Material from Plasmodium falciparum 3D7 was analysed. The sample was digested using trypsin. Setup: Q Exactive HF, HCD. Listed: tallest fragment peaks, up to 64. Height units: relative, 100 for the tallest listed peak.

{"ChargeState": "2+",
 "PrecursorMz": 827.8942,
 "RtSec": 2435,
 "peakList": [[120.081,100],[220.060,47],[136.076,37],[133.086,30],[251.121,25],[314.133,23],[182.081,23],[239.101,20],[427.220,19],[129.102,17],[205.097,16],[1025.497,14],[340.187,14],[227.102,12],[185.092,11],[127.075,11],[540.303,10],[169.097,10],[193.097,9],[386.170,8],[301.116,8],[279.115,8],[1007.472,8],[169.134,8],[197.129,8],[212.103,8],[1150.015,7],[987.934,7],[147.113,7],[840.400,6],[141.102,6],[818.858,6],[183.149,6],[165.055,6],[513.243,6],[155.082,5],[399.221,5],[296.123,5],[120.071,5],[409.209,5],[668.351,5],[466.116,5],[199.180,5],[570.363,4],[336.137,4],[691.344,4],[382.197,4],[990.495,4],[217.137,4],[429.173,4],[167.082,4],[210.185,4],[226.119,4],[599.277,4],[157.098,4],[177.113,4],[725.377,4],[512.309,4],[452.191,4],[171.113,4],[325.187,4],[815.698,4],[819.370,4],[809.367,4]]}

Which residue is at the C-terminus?
Tyrosine [Y].

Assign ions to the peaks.
* 182.081 = y1 +Y
* 239.101 = y2 +G
* 386.170 = y3 +F
* 185.092 = b2 +SP
* 314.133 = b3 +E
* 427.220 = b4 +L
* 540.303 = b5 +I
* 668.351 = b7 +GA
* 725.377 = b8 +G
* 840.400 = b9 +D
* 1025.497 = b11 +QG
* 167.082 = b2-18
* 296.123 = b3-18
* 409.209 = b4-18
* 1007.472 = b11-18
* 157.098 = a2
* 399.221 = a4
* 512.309 = a5
* 819.370 = precursor-17(2+)
* 171.113 = int. IG
* 205.097 = int. FG
* 227.102 = int. PE
* 251.121 = int. MF-28
* 279.115 = int. MF
* 301.116 = int. GDQ
* 336.137 = int. MFG
* 340.187 = int. PEL
* 120.081 = imm. F
* 136.076 = imm. Y

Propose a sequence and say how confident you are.
SPELIGAGDQGIMFGY
How sure: 99%
Lower-ranked matches: nothing close

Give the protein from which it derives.
S-adenosylmethionine synthase (PF3D7_0922200, Q7K6A4), residues 119 to 134.

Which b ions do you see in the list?
b2, b3, b4, b5, b7, b8, b9 and b11.

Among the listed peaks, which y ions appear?
y1, y2 and y3.

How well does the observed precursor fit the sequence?
Expected m/z 827.8927; deviation +1.8 ppm.